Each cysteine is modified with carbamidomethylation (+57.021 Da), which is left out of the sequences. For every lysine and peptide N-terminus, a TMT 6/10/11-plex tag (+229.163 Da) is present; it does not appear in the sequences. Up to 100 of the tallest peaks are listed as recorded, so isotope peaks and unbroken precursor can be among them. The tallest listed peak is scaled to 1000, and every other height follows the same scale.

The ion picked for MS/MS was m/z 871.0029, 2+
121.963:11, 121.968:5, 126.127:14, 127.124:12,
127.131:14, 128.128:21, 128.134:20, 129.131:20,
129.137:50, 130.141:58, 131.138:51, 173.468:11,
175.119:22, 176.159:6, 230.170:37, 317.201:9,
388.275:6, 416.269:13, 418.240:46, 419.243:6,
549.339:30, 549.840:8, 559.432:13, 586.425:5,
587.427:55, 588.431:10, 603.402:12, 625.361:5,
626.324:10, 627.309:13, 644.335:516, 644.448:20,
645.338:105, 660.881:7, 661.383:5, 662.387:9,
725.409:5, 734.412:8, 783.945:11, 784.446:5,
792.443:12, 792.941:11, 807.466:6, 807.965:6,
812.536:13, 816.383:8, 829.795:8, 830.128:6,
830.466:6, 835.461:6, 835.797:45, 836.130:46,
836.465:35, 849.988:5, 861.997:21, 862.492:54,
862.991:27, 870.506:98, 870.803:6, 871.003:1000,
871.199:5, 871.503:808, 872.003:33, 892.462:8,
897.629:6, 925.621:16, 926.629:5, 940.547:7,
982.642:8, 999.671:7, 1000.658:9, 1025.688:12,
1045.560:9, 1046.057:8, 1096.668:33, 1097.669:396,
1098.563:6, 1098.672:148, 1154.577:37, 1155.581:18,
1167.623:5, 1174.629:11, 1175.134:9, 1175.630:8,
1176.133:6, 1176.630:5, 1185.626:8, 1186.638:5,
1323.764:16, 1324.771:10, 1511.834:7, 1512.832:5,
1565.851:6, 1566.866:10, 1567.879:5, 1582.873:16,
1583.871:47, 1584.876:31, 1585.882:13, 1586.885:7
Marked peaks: 175.119 y(1) +R, 418.240 y(4) +SGV, 644.335 y(6) +PE, 816.383 y(8) +GD, 1154.577 y(12), 587.427 b(1) +K, 644.448 b(2) +G, 812.536 b(4) +PA, 925.621 b(5) +L, 982.642 b(6) +G, 1097.669 b(7) +D, 549.339 b(7) 2+, 1323.764 b(9) +PE, 662.387 b(9) 2+, 734.412 b(11) 2+ +SG, 783.945 b(12) 2+ +V, 626.324 y(6)-H2O, 627.309 y(6)-NH3, 725.409 b(11)-H2O 2+, 559.432 a(1), 897.629 a(5), 861.997 p-H2O 2+, 862.492 p-NH3 2+, 871.003 p 2+, 230.170 whole tag, 126.127 tag reporter, 127.124 tag reporter, 127.131 tag reporter, 128.128 tag reporter, 128.134 tag reporter, 129.131 tag reporter, 129.137 tag reporter, 130.141 tag reporter, 131.138 tag reporter, 419.243 y(4) isotope, 549.840 b(7) 2+ isotope, 588.431 b(1) isotope, 645.338 y(6) isotope, 784.446 b(12) 2+ isotope, 862.991 p-NH3 2+ isotope, 871.503 p 2+ isotope, 872.003 p 2+ 2nd isotope, 926.629 b(5) isotope, 1098.672 b(7) isotope, 1155.581 y(12) isotope, 1324.771 b(9) isotope
Shortlist:
1) KGPALGDPESGVR | near certain
Mods: only the fixed ones | Theoretical neutral mass: 1739.9936 Da | Mass error: -1.3 ppm | Bonds covered: 9 of 12 | Protein match: SGNH hydrolase-type esterase domain-containing protein (CTHT_0024070, G0S548) | Precursor neutral mass: 1739.991 Da

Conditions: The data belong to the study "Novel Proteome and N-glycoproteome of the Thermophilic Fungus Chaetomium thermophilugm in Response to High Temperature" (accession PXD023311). Material from Thermochaetoides thermophila was analysed. Sample details: strain: CGMCC 3.17990; material: mycelium; medium: CCM medium; time: 3 days growth; temperature: 30, 50 and 55 °C mixed in one TMT set; fraction: 3. The peptides come from proteins digested with trypsin. Run on Q Exactive Plus, fragmented with HCD.